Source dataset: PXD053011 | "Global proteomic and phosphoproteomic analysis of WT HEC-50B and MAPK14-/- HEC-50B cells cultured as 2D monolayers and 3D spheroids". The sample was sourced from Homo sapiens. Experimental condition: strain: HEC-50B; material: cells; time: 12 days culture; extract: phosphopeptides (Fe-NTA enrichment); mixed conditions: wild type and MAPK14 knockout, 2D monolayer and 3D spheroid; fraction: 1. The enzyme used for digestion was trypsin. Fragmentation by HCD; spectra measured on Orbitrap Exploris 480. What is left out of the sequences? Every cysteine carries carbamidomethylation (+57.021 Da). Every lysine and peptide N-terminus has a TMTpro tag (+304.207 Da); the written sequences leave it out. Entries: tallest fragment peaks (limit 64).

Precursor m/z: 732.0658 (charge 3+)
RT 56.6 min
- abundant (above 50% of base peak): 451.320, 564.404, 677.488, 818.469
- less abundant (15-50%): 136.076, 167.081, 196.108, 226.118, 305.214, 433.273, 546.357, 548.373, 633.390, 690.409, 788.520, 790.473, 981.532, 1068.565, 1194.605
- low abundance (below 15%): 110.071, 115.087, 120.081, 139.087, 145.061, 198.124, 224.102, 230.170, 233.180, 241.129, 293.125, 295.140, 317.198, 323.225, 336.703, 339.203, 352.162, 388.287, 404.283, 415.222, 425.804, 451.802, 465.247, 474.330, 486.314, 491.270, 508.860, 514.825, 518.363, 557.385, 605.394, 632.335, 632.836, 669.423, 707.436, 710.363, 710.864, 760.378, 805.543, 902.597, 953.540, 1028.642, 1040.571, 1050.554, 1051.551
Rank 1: QISGQYSGS(ph)PQLLK (0.99)
Elemental formula: C82[13C]14H159N20[15N]4O31P
Precursor mass error: +2.9 ppm
Intensity explained: 71%
Bonds covered: 12 of 13
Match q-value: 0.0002
Protein: Dedicator of cytokinesis protein 7 (DOCK7, Q96N67)
Residues: 22-35
Organism: Homo sapiens
Neutral mass: 2193.176 Da
Order not fixed by the main ion series: G8-S9
Assignments:
  451.320 y1
  564.404 y2
  818.469 b5
  677.488 y3
  546.357 b2
  433.273 b1
  136.076 imm Y
  981.532 b6
  633.390 b3
  226.118 internal PQ
  1068.565 b7
  690.409 b4
  1194.605 b9-98
  788.520 y4-17
  305.214 cleaved tag
  790.473 a5
  805.543 y4
  953.540 a6
  451.802 y5(2+)
  518.363 a2
  902.597 y5
  1051.551 b7-18 M+1
  339.203 internal PQL
  198.124 internal PQ-28
  145.061 internal SG
  1050.554 b7-18
  486.314 y6-98(2+)
  514.825 y7-98(2+)
  1028.642 y7-98
  605.394 a3
  1040.571 a7